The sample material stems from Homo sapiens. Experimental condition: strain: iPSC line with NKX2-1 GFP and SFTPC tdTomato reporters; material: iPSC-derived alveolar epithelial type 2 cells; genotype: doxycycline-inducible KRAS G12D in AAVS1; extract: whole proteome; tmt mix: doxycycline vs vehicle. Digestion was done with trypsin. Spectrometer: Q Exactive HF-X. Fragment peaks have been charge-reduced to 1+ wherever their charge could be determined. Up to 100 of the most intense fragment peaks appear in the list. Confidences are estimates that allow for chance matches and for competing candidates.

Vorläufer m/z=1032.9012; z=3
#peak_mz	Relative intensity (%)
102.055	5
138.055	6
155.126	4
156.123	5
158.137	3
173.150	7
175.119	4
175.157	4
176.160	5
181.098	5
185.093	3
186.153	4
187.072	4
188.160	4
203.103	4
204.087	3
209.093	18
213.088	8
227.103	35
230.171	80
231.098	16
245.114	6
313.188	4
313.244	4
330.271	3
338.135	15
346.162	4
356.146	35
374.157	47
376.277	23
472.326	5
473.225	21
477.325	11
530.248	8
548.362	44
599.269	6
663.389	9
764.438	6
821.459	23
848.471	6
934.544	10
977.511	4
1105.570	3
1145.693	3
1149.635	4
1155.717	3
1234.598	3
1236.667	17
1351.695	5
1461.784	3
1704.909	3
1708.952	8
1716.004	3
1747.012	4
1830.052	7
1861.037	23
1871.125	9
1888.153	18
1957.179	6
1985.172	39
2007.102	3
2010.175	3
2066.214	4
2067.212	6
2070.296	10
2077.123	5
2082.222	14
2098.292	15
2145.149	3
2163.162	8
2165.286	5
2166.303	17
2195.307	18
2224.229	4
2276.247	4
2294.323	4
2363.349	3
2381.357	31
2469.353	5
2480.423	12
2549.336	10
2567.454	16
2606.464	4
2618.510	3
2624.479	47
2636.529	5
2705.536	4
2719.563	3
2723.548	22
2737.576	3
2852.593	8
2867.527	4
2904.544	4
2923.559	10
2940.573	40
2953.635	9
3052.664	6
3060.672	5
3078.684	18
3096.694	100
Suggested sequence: (+42.01)-TTEVGSVSEVK(+229.16)K(+229.16)DSSQLGTDATK(+229.16)
Certainty: 99%
Mods: acetylation on the N-terminus, a TMT 6/10/11-plex tag on K11, a TMT 6/10/11-plex tag on K12 and a TMT 6/10/11-plex tag on K23 | Theoretical neutral mass: 3095.6806 Da | Mass error: +0.4 ppm | Share of listed intensity explained: 65% | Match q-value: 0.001 | Species: Homo sapiens | Stretches of unproven order: S15-Q16
Annotated peaks: {"immonium E": 102.055, "internal DA": 187.072, "internal TE-CO": 203.103, "internal TE-H2O": 213.088, "b2-H2O": 227.103, "cleaved tag": 230.171, "internal TE": 231.098, "b2": 245.114, "a3": 346.162, "b3-H2O": 356.146, "b3": 374.157, "y1": 376.277, "b4": 473.225, "y2": 477.325, "b5": 530.248, "y3": 548.362, "b6-H2O": 599.269, "y4": 663.389, "y5": 764.438, "y6": 821.459, "y7": 934.544, "y9": 1149.635, "y10": 1236.667, "y11": 1351.695, "y12": 1708.952, "b13": 1861.037, "y13": 2066.214, "y13 iso1": 2067.212, "b16-H2O": 2145.149, "b16": 2163.162, "y14": 2165.286, "b17": 2276.247, "y15": 2294.323, "y16-H2O": 2363.349, "y16": 2381.357, "y17": 2480.423, "b20": 2549.336, "y18": 2567.454, "y19-H2O": 2606.464, "y19": 2624.479, "y20-H2O": 2705.536, "y20": 2723.548, "y21": 2852.593, "y22": 2953.635, "precursor": 3096.694}